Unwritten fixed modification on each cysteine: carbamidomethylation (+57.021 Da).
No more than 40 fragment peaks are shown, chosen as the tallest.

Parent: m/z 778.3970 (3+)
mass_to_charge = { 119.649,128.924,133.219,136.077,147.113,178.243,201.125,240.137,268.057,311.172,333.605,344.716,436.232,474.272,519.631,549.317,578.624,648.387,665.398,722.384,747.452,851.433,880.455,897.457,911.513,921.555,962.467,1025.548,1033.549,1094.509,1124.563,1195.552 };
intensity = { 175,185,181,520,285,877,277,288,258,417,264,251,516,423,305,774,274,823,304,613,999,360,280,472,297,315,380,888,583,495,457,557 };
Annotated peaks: imm(Y) (136.077), y1 (147.113), y5^2 (311.172), b5 (436.232), y4 (474.272), b6 (549.317), b7 (648.387), y6 (722.384), b8 (747.452), y7 (851.433), y8-17 (962.467), b10 (1025.548), y9 (1094.509), y10 (1195.552)
Best candidate: GAHGIIVVYDITDQETFNNVK [99%]
Elemental formula: C104H161N27O34
Theoretical neutral mass: 2332.1699 Da
Precursor mass error: -0.3 ppm
Matched intensity: 57%
Backbone bonds with an ion: 12 of 20
From protein: RAB family (rab-1, Q9UAQ6)
Position in protein: 83-103
Organism: Caenorhabditis elegans
Observed mass: 2332.169 Da

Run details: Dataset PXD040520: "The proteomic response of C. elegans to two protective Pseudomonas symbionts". organism=Caenorhabditis elegans. The sample: material: whole body; genotype: wild type; treatment: Pseudomonas lurida MYb11; time: 12 h post L4 (young adult); medium: peptone-free medium plates. Digestion protease: trypsin. The fragmentation method was HCD, and the measurements were made on Orbitrap Fusion Lumos.